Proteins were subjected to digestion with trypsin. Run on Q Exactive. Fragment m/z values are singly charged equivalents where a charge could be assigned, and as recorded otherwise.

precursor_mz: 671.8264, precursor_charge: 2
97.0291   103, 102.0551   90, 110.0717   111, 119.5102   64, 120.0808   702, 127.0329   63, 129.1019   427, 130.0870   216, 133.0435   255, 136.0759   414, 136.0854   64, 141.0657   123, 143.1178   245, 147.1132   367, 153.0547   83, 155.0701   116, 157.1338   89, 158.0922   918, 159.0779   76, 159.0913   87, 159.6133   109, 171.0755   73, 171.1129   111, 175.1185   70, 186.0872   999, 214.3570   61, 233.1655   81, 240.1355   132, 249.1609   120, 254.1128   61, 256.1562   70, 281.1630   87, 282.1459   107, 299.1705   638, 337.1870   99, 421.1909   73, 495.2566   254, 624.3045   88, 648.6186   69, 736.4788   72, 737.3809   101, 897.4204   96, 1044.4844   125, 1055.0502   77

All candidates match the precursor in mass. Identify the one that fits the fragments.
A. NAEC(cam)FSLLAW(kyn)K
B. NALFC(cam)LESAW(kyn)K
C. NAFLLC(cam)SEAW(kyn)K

B
For the b and y ions, the match counts are 3 for A, 9 for B and 5 for C.

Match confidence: highly likely
Fragment ions: 186.0872 is b2, 158.0922 is a2, 120.0808 is immonium F, 299.1705 is b3, 129.1019 is y1-H2O, 147.1132 is y1, 133.0435 is immonium C(cam), 495.2566 is y4, 130.0870 is y1-NH3, 1044.4844 is y8, 141.0657 is int. SA-H2O, 282.1459 is b3-NH3, 737.3809 is y6, 337.1870 is y2, 897.4204 is y7, 102.0551 is immonium E, 624.3045 is y5, 281.1630 is b3-H2O, 159.0913 is immonium W, 159.0779 is int. SA, 421.1909 is int. LFC(cam)